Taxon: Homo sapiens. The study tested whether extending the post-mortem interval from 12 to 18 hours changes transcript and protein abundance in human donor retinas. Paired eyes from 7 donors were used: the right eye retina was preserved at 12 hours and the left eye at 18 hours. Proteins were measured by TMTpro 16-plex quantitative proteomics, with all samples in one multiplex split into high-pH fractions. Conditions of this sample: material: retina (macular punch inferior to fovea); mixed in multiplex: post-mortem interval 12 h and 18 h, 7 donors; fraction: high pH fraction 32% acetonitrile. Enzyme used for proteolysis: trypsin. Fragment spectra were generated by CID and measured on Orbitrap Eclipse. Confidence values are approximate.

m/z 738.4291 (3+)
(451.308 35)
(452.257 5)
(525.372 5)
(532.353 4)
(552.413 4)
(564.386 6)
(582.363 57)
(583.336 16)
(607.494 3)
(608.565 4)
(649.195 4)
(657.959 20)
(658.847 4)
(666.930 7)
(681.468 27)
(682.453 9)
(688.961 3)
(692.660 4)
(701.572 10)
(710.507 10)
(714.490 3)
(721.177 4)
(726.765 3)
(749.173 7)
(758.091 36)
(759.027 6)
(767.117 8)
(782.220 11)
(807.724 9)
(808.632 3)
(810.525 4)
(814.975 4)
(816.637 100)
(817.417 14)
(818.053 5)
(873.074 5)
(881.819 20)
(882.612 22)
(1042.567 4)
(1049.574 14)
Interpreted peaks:
- y2, 582.363
- y1, 451.308
- PSVSLV internal, 583.336
- b7, 1049.574
Call: (+304.21)-LITSDNTPSVSLVMK(+304.21), possible, 60%; alternatively something else, possible, 40%
Neutral mass: 2212.265 Da